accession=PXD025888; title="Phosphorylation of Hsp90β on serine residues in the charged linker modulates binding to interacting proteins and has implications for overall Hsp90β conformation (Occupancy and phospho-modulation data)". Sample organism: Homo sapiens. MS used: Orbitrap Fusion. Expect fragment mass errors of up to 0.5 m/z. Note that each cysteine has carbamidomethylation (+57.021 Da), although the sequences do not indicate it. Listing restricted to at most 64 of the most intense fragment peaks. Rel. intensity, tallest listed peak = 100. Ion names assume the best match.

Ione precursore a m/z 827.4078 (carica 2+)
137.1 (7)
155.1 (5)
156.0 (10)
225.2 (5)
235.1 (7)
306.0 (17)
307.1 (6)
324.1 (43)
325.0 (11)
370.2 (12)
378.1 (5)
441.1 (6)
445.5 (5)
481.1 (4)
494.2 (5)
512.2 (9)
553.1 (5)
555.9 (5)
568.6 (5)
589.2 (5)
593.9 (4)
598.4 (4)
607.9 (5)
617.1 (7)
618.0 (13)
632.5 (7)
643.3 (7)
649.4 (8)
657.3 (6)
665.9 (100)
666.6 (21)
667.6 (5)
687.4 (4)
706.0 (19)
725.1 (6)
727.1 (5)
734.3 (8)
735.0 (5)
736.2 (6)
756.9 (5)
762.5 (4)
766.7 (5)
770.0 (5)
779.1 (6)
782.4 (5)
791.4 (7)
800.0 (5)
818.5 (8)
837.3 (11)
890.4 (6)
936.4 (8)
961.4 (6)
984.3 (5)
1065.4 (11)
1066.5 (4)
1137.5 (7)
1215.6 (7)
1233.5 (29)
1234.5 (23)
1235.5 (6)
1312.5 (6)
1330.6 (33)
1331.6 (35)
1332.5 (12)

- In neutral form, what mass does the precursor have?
  1652.801 Da, from (m/z − 1.00728) × 2.

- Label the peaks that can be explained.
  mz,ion
155.1,y1 +K[+8.0142]
370.2,y4 +SGA
441.1,y5 +A
512.2,y6 +A
649.4,y7 +H
736.2,y8 +S
837.3,y9 +T
936.4,y10 +V
1065.4,y11 +E
1233.5,y13 +PA
1330.6,y14 +P
665.9,y14^2
734.3,y15^2 +H
324.1,b3 +ADH
589.2,b6 +PPA
137.1,y1-H2O
1215.6,y13-H2O
306.0,b3-H2O
890.4,a9
1066.5,y11 13C
1234.5,y13 13C

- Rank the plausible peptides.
  ADHPPAEVTSHAASGAK[+8.0142]
Match probability: 99%

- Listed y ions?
  y1, y4, y5, y6, y7, y8, y9, y10, y11, y13, y14 and y15.

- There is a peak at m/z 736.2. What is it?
  Identity of m/z 736.2: y8 - the last 8 residues (SHAASGAK), charge 1+.

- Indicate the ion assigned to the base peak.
  For m/z 665.9, the assignment is y14^2: the last 14 residues (PPAEVTSHAASGAK), charge 2+.

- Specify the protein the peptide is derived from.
  LIM domain and actin-binding protein 1 (LIMA1, Q9UHB6), residues 101 to 117.